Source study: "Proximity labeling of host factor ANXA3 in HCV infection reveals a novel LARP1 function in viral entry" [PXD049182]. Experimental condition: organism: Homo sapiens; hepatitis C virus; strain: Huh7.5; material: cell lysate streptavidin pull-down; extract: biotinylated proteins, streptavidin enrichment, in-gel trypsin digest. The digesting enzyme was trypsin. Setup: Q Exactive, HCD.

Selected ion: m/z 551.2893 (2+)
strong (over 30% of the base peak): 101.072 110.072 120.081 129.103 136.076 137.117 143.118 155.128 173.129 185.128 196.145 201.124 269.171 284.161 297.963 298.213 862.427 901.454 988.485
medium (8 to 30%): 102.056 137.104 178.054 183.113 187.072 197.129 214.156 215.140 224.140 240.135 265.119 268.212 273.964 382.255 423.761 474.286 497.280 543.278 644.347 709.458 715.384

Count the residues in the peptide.
10 amino acid residues.

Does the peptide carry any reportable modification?
Yes. Modification(s): a heavy SILAC label on K10.

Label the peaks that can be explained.
- F immonium, 120.081
- y1-H2O+, 137.117
- a2+, 173.129
- b2+, 201.124
- y9+, 988.485
- y1+, 155.128
- y2+, 269.171
- y8+, 901.454
- b2-H2O+, 183.113
- E immonium, 102.056
- y3+, 382.255
- b3-H2O+, 240.135
- y4+, 497.280
- y6+, 715.384
- y5+, 644.347

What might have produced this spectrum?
{"LSGEAFDINK(+8)": "high, 99%"}

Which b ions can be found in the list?
b2.